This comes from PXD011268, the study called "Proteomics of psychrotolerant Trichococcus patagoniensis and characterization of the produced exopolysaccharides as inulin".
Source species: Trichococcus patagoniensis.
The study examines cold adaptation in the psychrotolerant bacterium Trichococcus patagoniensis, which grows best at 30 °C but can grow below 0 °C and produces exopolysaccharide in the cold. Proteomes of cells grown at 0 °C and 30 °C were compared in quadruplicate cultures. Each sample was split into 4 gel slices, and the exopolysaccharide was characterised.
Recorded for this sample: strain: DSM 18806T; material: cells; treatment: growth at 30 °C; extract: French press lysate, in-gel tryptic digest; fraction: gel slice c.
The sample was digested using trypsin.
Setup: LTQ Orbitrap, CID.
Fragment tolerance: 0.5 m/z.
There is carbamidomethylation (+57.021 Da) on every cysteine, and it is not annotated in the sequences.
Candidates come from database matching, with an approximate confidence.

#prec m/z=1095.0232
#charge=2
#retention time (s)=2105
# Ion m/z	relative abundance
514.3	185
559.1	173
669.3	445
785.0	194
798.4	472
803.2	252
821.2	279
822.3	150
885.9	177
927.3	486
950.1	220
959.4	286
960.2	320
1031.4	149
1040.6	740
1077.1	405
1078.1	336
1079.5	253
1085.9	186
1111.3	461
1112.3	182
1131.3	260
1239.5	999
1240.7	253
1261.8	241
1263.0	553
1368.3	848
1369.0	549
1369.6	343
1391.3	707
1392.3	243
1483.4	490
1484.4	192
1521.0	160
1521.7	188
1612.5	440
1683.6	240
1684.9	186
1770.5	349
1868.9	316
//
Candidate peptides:
* TGIFSAEDEKALEEGSGFSSK - very strong
Mods: none
Elemental formula: C94H145N23O37
Calculated mass: 2188.0172 Da
Mass error: +6.7 ppm
Explained intensity: 71%
Bonds covered: 13 of 20
Protein's organism: Trichococcus patagoniensis
Precursor neutral mass: 2188.032 Da
Explained peaks:
559.1 b6-H2O
669.3 y7
798.4 y8
803.2 b8-H2O
821.2 b8
822.3 b8 isotope
885.9 y17++
927.3 y9
950.1 b9
959.4 y18++
1040.6 y10
1085.9 p-H2O++
1111.3 y11
1112.3 y11 isotope
1131.3 b11-H2O
1239.5 y12
1240.7 y12 isotope
1368.3 y13
1391.3 b13
1392.3 b13 isotope
1483.4 y14
1484.4 y14 isotope
1612.5 y15
1683.6 y16
1770.5 y17
1868.9 b18